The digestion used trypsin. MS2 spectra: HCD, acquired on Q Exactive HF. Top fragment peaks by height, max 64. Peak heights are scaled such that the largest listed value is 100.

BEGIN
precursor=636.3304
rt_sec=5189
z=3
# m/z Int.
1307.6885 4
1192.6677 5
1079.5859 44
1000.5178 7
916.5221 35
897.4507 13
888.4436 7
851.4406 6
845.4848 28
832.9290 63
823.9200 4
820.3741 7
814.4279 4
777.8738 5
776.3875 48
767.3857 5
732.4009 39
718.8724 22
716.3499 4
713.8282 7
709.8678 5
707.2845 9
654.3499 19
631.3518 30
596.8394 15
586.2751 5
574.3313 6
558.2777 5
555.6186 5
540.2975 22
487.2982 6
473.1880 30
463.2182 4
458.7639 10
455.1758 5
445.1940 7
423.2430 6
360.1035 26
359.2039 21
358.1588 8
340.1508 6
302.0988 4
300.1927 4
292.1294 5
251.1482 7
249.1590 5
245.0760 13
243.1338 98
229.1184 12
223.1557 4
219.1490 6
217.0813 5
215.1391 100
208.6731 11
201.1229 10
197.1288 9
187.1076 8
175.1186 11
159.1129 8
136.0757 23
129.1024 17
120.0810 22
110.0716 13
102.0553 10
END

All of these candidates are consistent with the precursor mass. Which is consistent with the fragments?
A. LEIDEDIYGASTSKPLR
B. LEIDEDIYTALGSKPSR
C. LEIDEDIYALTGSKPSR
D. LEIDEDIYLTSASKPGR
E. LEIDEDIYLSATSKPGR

C fits best. Count of matched b and y ions: 14 for A, 18 for B, 21 for C, 14 for D and 14 for E.

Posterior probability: 0.99
Ions assigned: 175.1186 y1 | 359.2039 y3 | 487.2982 y4 | 574.3313 y5 | 631.3518 y6 | 732.4009 y7 | 845.4848 y8 | 423.2430 y8^2 | 916.5221 y9 | 458.7639 y9^2 | 1079.5859 y10 | 540.2975 y10^2 | 1192.6677 y11 | 596.8394 y11^2 | 1307.6885 y12 | 654.3499 y12^2 | 718.8724 y13^2 | 776.3875 y14^2 | 832.9290 y15^2 | 555.6186 y15^3 | 897.4507 y16^2 | 243.1338 b2 | 709.8678 y13-H2O^2 | 767.3857 y14-H2O^2 | 823.9200 y15-H2O^2 | 888.4436 y16-H2O^2 | 215.1391 a2 | 201.1229 int ID-CO | 217.0813 int DE-CO | 229.1184 int ID | 245.0760 int DE | 340.1508 int EID-H2O | 358.1588 int EID | 360.1035 int DED | 463.2182 int DIYA | 473.1880 int IDED | 102.0553 E immonium | 136.0757 Y immonium